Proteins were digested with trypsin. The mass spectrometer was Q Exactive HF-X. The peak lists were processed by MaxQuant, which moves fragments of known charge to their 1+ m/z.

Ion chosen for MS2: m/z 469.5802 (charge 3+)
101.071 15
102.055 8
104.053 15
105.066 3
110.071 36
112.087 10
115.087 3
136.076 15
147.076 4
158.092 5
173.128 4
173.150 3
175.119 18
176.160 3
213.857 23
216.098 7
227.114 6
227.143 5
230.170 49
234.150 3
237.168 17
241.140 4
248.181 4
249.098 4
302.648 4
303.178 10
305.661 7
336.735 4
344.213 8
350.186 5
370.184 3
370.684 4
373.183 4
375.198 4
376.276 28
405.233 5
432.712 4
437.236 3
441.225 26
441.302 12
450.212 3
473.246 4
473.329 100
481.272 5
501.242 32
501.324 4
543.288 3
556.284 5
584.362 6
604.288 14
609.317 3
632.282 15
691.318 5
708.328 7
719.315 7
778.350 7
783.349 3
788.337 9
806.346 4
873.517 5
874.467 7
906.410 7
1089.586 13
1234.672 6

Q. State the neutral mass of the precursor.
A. 1405.719 Da, from (m/z − 1.00728) × 3.

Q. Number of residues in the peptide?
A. 10 residues.

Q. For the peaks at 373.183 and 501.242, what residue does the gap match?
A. For a gap of 128.059, the match is glutamine (Q), with residue mass 128.059.

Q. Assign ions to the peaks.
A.
101.071,Imm-Q
102.055,Imm-E
104.053,Imm-M
112.087,Imm-R-NH3
227.114,b2-NH3
230.170,tag ion
237.168,y2++
373.183,b3
376.276,y1
473.246,a4
473.329,y2
501.242,b4
584.362,y3-NH3
604.288,a5
632.282,b5
691.318,a6
719.315,b6
778.350,a7
788.337,b7-H2O
806.346,b7

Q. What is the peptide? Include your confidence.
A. SREQMSSQPK[+229.1629]
Est. probability: 99%

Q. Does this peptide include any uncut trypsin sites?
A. Yes: after R2 (1 in all).

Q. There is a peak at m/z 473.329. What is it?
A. The ion at m/z 473.329 is y2, corresponding to the last 2 residues (PK), charge 1+.